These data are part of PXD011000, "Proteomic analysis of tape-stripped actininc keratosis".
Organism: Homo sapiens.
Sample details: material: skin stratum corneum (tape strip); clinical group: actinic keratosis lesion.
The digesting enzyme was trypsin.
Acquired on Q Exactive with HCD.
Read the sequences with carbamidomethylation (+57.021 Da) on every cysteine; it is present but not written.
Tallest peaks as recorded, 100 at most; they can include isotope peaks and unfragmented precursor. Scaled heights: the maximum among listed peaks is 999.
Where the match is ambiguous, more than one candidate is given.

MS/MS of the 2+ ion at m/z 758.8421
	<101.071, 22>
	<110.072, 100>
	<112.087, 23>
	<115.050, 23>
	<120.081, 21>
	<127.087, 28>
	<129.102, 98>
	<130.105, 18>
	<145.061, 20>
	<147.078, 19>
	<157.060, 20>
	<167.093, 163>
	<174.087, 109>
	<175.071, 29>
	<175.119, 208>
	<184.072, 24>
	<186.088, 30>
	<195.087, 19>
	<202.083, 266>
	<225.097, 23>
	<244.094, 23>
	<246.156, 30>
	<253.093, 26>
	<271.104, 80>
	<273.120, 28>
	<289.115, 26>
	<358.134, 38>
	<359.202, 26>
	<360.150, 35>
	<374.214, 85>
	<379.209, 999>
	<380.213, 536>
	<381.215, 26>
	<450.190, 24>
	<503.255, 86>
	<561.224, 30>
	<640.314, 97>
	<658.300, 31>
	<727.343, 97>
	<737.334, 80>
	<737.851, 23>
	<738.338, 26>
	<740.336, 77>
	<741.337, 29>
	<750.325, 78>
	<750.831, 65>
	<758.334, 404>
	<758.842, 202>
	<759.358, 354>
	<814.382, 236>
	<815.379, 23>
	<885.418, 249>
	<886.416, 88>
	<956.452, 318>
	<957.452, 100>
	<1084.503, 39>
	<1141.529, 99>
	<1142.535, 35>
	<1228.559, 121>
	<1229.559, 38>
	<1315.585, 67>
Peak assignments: 101.071 Imm-Q; 110.072 Imm-H; 112.087 Imm-R-NH3; 145.061 int. SG; 147.078 int. SS-CO; 157.060 int. SS-H2O; 174.087 a2; 175.071 int. SS; 175.119 y1; 184.072 b2-H2O; 186.088 int. GQ; 202.083 b2; 225.097 int. SH; 246.156 y2; 271.104 b3-H2O; 273.120 int. SGQ; 289.115 b3; 358.134 b4-H2O; 360.150 int. SSGQ; 374.214 y3; 503.255 y4; 561.224 b6; 640.314 y5; 658.300 y13(2+); 727.343 y6; 750.325 precursor-NH3(2+); 750.831 precursor-NH3(2+) M+1; 758.842 precursor(2+); 814.382 y7; 815.379 y7 M+1; 885.418 y8; 886.416 y8 M+1; 956.452 y9; 957.452 y9 M+1; 1084.503 y10; 1141.529 y11; 1142.535 y11 M+1; 1228.559 y12; 1229.559 y12 M+1; 1315.585 y13
Call: NSSSGQAASSHEQAR
ID confidence: 0.99
Modifications: none
Calculated mass: 1515.6662 Da
Precursor mass error: +2.3 ppm
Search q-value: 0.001
Protein match: Filaggrin (FLG, P20930)
Location: 687-701
Species: Homo sapiens
Peptide ends: one end was not made by the enzyme
Residues whose order the peaks leave open: N1-S2